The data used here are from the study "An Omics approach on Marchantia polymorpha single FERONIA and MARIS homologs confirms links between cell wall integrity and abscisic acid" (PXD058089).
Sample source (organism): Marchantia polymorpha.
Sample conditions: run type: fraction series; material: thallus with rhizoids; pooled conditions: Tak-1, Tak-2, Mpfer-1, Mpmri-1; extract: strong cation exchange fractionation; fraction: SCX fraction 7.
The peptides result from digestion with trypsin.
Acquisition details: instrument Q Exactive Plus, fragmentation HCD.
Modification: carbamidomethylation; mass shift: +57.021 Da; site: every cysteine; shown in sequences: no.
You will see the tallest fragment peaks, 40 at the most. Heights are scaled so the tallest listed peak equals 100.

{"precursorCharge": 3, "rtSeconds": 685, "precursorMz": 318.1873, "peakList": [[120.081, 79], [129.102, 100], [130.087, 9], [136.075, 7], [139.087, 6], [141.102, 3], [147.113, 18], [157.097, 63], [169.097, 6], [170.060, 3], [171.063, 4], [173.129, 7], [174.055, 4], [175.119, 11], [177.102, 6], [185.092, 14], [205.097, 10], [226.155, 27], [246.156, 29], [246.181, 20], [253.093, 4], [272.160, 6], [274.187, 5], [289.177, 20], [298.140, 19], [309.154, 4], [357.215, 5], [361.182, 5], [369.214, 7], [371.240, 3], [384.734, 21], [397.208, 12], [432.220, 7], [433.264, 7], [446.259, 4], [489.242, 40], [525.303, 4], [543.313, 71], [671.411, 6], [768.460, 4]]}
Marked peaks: y1 147.11, y2 246.18, y4 446.26, y5 543.31, y5^2+ 272.16, y6 671.41, y7 768.46, y7^2+ 384.73, y8^2+ 433.26, y8^3+ 289.18, b2 185.09, y1-H2O 129.10, y1-NH3 130.09, y3-H2O 357.22, y5-H2O 525.30, a2 157.10, int(PAE) 298.14, int(PAEV) 397.21
Top candidate: SPPKPAEVK
Est. probability: 99%
Also possible: none found
Modified residues: none
Chemical formula: C43H73N11O13
Error: +1.2 ppm
Bonds covered: 7 of 8
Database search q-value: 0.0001
Taxon: Marchantia polymorpha
Observed mass: 951.540 Da
Order not fixed by the main ion series: A6-E7